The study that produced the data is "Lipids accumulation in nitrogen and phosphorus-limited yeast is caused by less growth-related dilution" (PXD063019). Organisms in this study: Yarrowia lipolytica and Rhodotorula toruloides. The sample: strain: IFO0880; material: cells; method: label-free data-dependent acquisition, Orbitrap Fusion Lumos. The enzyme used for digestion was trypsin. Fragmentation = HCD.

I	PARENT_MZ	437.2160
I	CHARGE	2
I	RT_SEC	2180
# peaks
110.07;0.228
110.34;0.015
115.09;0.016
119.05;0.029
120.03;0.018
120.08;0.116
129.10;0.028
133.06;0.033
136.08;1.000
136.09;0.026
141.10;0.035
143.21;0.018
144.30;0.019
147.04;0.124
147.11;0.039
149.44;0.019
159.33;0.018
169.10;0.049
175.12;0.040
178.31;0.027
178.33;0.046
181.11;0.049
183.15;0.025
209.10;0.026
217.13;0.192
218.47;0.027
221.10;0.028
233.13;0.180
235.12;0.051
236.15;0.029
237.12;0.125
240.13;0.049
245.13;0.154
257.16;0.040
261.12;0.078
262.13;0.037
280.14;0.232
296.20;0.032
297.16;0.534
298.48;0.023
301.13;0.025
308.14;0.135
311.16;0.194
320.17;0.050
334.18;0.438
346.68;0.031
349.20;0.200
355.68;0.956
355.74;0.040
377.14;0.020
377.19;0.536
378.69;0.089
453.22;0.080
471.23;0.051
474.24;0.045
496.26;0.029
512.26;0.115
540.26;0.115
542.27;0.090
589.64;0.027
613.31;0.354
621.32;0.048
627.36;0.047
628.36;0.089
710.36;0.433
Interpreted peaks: 237.12 (y2 +FA), 334.18 (y3 +P), 471.23 (y4 +H), 542.27 (y5 +A), 613.31 (y6 +A), 710.36 (y7 +P), 355.68 (y7(2+)), 261.12 (b2 +YP), 540.26 (b5 +AAH), 453.22 (y4-18), 233.13 (a2), 512.26 (a5), 141.10 (int. PA-28), 169.10 (int. PA), 181.11 (int. AH-28), 209.10 (int. AH), 217.13 (int. PF-28), 235.12 (int. HP), 240.13 (int. PAA), 245.13 (int. PF), 280.14 (int. AAH), 377.19 (int. PAAH), 474.24 (int. PAAHP), 621.32 (int. PAAHPF), 110.07 (immonium H), 120.08 (immonium F), 136.08 (immonium Y)
Proposed peptide: YPAAHPFA
ID confidence: 0.99
Close rivals: n/a
PTMs: none
Elemental formula: C43H56N10O10
Monoisotopic mass: 872.4181 Da
Intensity explained: 72%
Backbone bonds with an ion: 6 of 7
Measured neutral mass: 872.417 Da
Specificity: one end was not made by the enzyme
Stretches of unproven order: F7-A8